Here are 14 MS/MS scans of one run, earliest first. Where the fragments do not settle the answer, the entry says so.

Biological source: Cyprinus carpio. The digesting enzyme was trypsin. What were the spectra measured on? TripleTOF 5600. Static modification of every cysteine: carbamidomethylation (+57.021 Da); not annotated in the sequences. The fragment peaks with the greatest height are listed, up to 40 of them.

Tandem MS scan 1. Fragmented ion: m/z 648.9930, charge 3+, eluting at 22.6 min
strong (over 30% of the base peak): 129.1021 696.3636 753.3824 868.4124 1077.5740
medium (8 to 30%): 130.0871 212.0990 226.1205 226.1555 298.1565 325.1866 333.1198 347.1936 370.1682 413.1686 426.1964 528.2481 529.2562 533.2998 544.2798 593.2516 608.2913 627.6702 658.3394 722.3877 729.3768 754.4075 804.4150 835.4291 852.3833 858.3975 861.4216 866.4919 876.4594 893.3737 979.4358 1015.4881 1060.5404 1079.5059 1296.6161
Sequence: FKGQM[Oxidation]LM[Oxidation]PNIGYGSNKK
Assignment confidence: 0.90
Marked peaks: 129.1021 y(1)-H2O | 130.0871 y(1)-NH3 | 325.1866 int. PNI | 426.1964 b(7)-NH3++ | 533.2998 y(5) | 608.2913 b(5) | 696.3636 y(6) | 753.3824 y(7) | 804.4150 b(7)-CH4SO | 868.4124 b(7) | 1060.5404 y(10)-NH3 | 1077.5740 y(10) | 1079.5059 b(9)

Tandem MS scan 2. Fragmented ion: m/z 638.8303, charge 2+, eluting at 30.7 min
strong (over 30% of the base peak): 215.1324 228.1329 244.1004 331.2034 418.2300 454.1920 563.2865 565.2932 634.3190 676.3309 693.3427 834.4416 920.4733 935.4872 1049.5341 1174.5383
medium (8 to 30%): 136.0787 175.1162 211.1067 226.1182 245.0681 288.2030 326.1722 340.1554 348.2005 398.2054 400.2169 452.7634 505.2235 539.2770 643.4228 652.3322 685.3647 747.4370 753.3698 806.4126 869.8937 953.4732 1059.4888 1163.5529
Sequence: LNENLQFSPSK
Assignment confidence: 0.99
Marked peaks: 211.1067 b(2)-NH3 | 228.1329 b(2) | 331.2034 y(3) | 340.1554 b(3)-NH3 | 400.2169 y(4)-H2O | 418.2300 y(4) | 454.1920 b(4)-NH3 | 565.2932 y(5) | 676.3309 y(6)-NH3 | 693.3427 y(6) | 920.4733 y(8) | 1049.5341 y(9) | 1163.5529 y(10)

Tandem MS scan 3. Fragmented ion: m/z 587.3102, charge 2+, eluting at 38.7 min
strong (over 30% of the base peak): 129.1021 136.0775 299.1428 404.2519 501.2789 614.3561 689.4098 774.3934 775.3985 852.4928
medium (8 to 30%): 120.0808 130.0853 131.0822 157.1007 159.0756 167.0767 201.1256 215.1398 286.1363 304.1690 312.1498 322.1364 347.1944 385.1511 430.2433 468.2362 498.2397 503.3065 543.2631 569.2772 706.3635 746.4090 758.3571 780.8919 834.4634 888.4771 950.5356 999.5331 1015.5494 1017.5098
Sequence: SAYYSVVGLSK
Assignment confidence: 0.90
Marked peaks: 129.1021 y(1)-H2O | 130.0853 y(1)-NH3 | 131.0822 a(2) | 136.0775 Imm-Y | 159.0756 b(2) | 322.1364 b(3) | 404.2519 y(4) | 689.4098 y(7) | 834.4634 y(8)-H2O | 852.4928 y(8) | 1015.5494 y(9)

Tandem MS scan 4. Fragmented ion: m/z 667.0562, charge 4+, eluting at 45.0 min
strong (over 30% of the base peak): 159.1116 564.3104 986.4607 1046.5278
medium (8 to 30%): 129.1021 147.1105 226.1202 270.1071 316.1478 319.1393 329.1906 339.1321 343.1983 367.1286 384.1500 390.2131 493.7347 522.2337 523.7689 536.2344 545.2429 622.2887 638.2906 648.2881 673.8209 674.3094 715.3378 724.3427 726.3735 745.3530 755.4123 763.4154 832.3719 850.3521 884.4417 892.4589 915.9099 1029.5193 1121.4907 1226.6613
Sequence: EGDIYQDLGRQDGDTYDTLHPEK
Assignment confidence: 0.60
Marked peaks: 129.1021 y(1)-H2O | 147.1105 y(1) | 638.2906 b(11)++ | 832.3719 b(15)++

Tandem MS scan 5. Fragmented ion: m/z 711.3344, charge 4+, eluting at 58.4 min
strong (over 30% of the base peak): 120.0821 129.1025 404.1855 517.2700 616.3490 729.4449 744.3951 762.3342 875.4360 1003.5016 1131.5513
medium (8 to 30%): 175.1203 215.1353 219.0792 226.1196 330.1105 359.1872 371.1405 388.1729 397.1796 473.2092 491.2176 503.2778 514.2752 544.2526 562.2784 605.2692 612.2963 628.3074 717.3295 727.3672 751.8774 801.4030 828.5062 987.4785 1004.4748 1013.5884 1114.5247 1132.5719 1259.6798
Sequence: AGAGSFAEAM[Oxidation]ANFVNEKQQMQVLNDR
Assignment confidence: 0.90
Marked peaks: 120.0821 Imm-F | 175.1203 y(1) | 219.0792 int. AM[Oxidation] | 404.1855 y(3) | 473.2092 b(6)-H2O | 491.2176 b(6) | 517.2700 y(4) | 544.2526 b(7)-H2O | 616.3490 y(5) | 727.3672 y(6)-NH3 | 744.3951 y(6) | 751.8774 y(12)++ | 762.3342 b(9) | 801.4030 y(13)++ | 875.4360 y(7) | 1003.5016 y(8) | 1114.5247 y(9)-NH3 | 1131.5513 y(9)

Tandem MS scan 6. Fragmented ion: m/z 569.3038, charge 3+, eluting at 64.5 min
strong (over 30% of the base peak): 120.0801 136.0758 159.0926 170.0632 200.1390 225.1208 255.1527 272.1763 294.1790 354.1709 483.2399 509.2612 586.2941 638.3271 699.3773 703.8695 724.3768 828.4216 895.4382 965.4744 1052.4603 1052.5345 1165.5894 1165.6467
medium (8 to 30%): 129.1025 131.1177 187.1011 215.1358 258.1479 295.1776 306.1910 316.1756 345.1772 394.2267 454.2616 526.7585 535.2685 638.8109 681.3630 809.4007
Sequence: WILQLSHELNPEAR
Assignment confidence: 0.99
Marked peaks: 159.0926 Imm-W | 272.1763 a(2) | 483.2399 y(8)++ | 526.7585 y(9)++ | 586.2941 y(5) | 638.3271 y(11)-H2O++ | 638.8109 y(11)-NH3++ | 681.3630 y(6)-H2O | 699.3773 y(6) | 703.8695 y(12)++ | 828.4216 y(7) | 965.4744 y(8) | 1165.5894 y(10)

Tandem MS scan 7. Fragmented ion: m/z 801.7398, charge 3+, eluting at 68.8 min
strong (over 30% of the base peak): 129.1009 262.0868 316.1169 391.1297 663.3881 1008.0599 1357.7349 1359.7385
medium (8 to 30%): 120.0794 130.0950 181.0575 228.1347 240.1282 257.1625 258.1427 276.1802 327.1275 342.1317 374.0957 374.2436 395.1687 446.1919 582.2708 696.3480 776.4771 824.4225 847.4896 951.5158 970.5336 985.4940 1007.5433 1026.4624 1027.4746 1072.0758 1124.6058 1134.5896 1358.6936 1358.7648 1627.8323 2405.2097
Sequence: M[Oxidation]NELGEEVKPHFEAIFAAVQK
Assignment confidence: 0.90
Marked peaks: 120.0794 Imm-F | 257.1625 y(2)-H2O | 258.1427 y(2)-NH3 | 262.0868 b(2) | 316.1169 int. GEE | 374.2436 y(3) | 391.1297 b(3) | 582.2708 int. PHFEA | 663.3881 y(6) | 776.4771 y(7) | 1357.7349 y(12)

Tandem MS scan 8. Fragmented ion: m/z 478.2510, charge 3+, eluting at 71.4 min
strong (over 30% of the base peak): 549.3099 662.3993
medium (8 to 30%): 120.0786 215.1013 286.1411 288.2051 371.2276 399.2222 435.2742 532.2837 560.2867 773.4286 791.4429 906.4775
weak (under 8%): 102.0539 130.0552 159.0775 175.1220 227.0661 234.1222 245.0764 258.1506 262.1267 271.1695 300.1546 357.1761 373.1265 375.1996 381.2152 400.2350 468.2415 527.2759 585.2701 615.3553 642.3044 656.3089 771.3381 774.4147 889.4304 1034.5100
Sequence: VDALQDEINFLR
Assignment confidence: 0.99
Marked peaks: 102.0539 Imm-E | 120.0786 Imm-F | 175.1220 y(1) | 215.1013 b(2) | 227.0661 int. DE-H2O | 245.0764 int. DE | 286.1411 b(3) | 288.2051 y(2) | 300.1546 int. DAL | 357.1761 int. LQD | 371.2276 a(4) | 375.1996 int. INF | 381.2152 b(4)-H2O | 399.2222 b(4) | 435.2742 y(3) | 527.2759 b(5) | 532.2837 y(4)-NH3 | 549.3099 y(4) | 642.3044 b(6) | 662.3993 y(5) | 771.3381 b(7) | 773.4286 y(6)-H2O | 774.4147 y(6)-NH3 | 791.4429 y(6) | 889.4304 y(7)-NH3 | 906.4775 y(7) | 1034.5100 y(8)

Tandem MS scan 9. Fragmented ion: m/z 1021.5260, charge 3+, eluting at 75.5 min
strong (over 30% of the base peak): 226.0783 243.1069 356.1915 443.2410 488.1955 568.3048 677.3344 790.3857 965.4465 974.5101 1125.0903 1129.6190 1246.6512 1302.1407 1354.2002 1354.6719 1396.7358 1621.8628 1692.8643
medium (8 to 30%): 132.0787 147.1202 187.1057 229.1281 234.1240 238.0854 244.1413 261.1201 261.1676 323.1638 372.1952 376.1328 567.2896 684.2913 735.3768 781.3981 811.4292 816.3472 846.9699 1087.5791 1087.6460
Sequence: NQISQSGVQVDVDAPKGHDLALIMEEIR
Assignment confidence: 0.90
Marked peaks: 226.0783 b(2)-NH3 | 243.1069 b(2) | 356.1915 b(3) | 443.2410 y(7)-H2O++ | 677.3344 y(5) | 811.4292 y(14)++ | 846.9699 y(15)++ | 1087.6460 y(9) | 1125.0903 y(20)++ | 1246.6512 y(23)++ | 1302.1407 y(24)-NH3++ | 1354.2002 y(25)++ | 1396.7358 y(12) | 1621.8628 y(14)

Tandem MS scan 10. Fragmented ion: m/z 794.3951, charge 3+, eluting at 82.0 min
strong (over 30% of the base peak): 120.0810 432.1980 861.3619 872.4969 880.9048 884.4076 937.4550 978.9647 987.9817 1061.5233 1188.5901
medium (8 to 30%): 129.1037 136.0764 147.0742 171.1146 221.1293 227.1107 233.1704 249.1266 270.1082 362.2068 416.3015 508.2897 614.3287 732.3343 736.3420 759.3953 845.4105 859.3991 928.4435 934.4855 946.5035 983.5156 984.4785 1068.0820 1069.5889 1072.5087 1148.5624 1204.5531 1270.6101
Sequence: GKMDGTAAELVDERDTALTFLGA
Assignment confidence: 0.90
Marked peaks: 120.0810 Imm-F | 147.0742 y(2) | 171.1146 int. LG | 362.2068 int. LTF | 432.1980 b(4) | 732.3343 b(8) | 861.3619 b(9) | 880.9048 b(17)++ | 928.4435 b(18)-H2O++ | 937.4550 b(18)++ | 978.9647 b(19)-H2O++ | 987.9817 b(19)++ | 1061.5233 b(20)++

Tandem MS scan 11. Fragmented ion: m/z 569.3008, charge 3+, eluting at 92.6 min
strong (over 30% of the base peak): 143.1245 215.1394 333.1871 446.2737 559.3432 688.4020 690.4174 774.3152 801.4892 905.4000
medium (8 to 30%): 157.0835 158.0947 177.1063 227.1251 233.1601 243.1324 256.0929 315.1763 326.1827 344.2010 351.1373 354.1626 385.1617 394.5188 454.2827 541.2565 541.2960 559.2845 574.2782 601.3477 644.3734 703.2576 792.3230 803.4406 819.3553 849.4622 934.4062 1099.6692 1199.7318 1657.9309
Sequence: GFGTDENAIIELLGTR
Assignment confidence: 0.90
Marked peaks: 158.0947 y(1)-NH3 | 315.1763 y(3)-H2O | 333.1871 y(3) | 446.2737 y(4) | 688.4020 y(6) | 703.2576 b(7)-H2O | 774.3152 b(8)-H2O | 792.3230 b(8) | 801.4892 y(7) | 905.4000 b(9)

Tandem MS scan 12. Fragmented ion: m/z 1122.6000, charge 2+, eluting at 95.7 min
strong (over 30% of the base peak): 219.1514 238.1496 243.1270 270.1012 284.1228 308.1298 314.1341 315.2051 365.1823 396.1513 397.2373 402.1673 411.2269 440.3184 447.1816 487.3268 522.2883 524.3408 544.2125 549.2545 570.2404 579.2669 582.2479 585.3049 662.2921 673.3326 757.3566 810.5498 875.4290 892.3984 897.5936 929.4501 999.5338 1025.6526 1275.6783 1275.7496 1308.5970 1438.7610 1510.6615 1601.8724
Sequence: VFIGPEYYSYQSPLILAVGK
Assignment confidence: 0.90
Marked peaks: 219.1514 a(2) | 487.3268 y(5) | 810.5498 y(8) | 897.5936 y(9) | 999.5338 y(18)++ | 1025.6526 y(10) | 1275.7496 y(12) | 1601.8724 y(14)

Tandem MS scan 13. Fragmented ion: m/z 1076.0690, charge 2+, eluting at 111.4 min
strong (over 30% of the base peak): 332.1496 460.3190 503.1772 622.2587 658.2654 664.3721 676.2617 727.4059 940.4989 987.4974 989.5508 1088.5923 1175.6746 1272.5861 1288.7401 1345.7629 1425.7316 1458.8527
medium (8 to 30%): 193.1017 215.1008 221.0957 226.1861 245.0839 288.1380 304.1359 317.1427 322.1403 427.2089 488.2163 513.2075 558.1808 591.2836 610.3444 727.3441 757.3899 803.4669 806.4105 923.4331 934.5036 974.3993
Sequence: GYTNWAIGLSVADLTETLVK
Assignment confidence: 0.90
Marked peaks: 221.0957 b(2) | 322.1403 b(3) | 332.1496 int. TET | 460.3190 y(4) | 622.2587 b(5) | 664.3721 y(13)-H2O++ | 676.2617 b(6)-NH3 | 989.5508 y(9) | 1175.6746 y(11) | 1288.7401 y(12) | 1345.7629 y(13) | 1458.8527 y(14)

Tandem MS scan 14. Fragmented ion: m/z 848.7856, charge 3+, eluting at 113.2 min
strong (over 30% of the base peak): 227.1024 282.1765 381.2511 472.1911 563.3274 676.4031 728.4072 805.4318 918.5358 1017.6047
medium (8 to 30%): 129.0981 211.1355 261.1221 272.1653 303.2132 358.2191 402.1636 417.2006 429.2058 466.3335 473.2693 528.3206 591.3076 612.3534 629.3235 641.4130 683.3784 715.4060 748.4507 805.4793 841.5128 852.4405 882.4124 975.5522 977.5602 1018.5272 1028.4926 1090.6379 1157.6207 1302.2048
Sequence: AEFPLAVIPEMNSQVLELPYVGK
Assignment confidence: 0.90
Marked peaks: 227.1024 int. PE | 381.2511 int. PLAV | 472.1911 int. PEMN | 563.3274 y(5) | 629.3235 b(6) | 676.4031 y(6) | 728.4072 b(7) | 805.4318 y(7) | 852.4405 y(15)++ | 918.5358 y(8) | 1017.6047 y(9)